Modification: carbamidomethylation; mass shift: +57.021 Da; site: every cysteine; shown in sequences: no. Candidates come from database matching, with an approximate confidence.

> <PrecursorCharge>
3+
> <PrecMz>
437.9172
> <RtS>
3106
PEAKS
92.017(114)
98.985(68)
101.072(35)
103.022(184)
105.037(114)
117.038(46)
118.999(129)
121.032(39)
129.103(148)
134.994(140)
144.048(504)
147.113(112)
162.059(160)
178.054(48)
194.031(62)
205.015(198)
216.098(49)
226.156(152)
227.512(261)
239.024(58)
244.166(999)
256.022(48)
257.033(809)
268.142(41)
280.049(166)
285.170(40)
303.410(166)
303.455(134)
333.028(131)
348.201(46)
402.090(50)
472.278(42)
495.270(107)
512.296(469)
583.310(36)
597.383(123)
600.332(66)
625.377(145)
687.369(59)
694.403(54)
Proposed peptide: QRLNLSQLDPK (99%)
PTMs: none
Chemical formula: C56H98N18O18
Theoretical neutral mass: 1310.7306 Da
Intensity explained: 42%
Backbone bonds with an ion: 7 of 10
Source protein: Uncharacterized protein (Dvir\GJ10887, B4M473)
Location: 83-93
Species: Drosophila virilis
Stretches of unproven order: Q1-R2, L3-N4, L8-D9
Matched peaks: a1 101.072, y1-H2O 129.103, y1 147.113, y2-H2O 226.156, y2 244.166, b2-NH3 268.142, b2 285.170, b6-NH3++ 348.201, y4 472.278, b4-NH3 495.270, b4 512.296, a5 597.383, y5 600.332, b5 625.377, y6 687.369, b6-H2O 694.403

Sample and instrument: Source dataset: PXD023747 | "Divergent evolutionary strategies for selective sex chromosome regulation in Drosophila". Organism(s): Drosophila virilis. The sample: treatment: FLAG pull-down of MSL2vir-FLAG; extract: anti-FLAG affinity purification, on-bead tryptic digest. Proteins were digested with trypsin. Spectra were recorded on Q Exactive HF using HCD fragmentation.